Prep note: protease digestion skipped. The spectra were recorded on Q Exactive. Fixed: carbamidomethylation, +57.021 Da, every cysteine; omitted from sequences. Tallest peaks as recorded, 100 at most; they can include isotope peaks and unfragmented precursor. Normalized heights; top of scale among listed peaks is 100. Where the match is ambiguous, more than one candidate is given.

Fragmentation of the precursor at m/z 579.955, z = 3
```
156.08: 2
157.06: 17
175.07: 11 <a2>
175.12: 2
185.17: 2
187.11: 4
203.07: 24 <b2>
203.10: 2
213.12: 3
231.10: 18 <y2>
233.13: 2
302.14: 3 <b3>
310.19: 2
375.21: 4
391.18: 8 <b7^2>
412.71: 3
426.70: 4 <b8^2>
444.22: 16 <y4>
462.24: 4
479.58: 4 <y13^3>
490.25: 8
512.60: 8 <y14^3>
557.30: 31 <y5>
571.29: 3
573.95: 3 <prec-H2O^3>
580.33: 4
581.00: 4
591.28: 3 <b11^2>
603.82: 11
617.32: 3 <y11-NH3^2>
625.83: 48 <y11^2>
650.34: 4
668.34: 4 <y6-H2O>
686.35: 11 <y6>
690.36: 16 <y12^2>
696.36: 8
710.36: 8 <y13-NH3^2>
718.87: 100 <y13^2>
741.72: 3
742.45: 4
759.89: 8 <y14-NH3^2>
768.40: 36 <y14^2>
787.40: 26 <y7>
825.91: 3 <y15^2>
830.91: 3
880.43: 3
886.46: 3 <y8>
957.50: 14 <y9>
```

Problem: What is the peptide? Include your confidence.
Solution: SDVGEHRAVTELGRPD - 99%